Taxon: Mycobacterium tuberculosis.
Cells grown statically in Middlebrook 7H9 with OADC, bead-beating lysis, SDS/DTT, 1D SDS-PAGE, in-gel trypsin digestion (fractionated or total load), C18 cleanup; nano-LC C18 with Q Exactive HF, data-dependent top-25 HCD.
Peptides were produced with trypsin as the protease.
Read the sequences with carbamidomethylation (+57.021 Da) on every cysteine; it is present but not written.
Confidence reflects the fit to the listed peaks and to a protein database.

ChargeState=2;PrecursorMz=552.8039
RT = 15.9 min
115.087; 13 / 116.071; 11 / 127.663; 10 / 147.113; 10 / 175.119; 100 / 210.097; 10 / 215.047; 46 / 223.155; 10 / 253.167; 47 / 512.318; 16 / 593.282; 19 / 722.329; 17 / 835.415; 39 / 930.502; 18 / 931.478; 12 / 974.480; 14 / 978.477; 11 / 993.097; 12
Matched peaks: y(1)+ at 175.119 | b(2)-NH3+ at 253.167 | b(4)+ at 512.318 | y(5)+ at 593.282 | y(6)+ at 722.329 | y(7)+ at 835.415 | y(8)-NH3+ at 974.480
Leading candidate: LRLETSTER
Estimated confidence: 99%
Mods: none
Molecular formula: C45H81N15O17
Precursor mass error: -0.2 ppm
Share of listed intensity explained: 61%
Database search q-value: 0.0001
Source protein: Transcription termination factor Rho (rho, P9WHF3)
Protein positions: 323-331
Precursor neutral mass: 1103.593 Da
Residues the ladder does not order: L1-R2, T5-E8